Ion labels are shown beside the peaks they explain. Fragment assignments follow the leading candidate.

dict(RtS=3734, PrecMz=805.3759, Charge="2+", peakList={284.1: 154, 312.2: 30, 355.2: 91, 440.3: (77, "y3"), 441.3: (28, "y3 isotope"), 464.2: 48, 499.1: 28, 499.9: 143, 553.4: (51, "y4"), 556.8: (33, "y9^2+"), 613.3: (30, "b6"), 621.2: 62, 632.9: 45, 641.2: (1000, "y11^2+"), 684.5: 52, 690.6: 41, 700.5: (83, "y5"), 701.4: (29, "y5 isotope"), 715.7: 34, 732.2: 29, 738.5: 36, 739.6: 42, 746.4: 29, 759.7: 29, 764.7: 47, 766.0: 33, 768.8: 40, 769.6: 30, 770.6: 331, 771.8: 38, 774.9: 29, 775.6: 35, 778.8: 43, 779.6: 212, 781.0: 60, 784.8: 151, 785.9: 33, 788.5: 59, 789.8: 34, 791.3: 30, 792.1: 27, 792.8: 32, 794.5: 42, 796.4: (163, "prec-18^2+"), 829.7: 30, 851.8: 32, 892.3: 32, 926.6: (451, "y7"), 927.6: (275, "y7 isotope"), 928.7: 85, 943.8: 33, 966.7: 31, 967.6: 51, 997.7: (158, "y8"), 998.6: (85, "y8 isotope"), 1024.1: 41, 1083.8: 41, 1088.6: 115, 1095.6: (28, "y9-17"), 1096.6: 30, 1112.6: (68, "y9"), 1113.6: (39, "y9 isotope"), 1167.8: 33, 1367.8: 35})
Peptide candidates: {"C[+39.9949]SVPADAPEFIQHR": "fair, 75%"}

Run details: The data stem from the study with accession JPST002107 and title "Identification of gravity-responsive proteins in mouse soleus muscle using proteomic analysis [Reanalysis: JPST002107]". The sample material stems from Mus musculus. Conditions of this sample: strain: C57BL/6J; material: soleus muscle; treatment: hindlimb unloading. Proteolysis was carried out with trypsin. Spectra from LTQ Orbitrap Elite. MS2 resolution: low (0.5 m/z tolerance).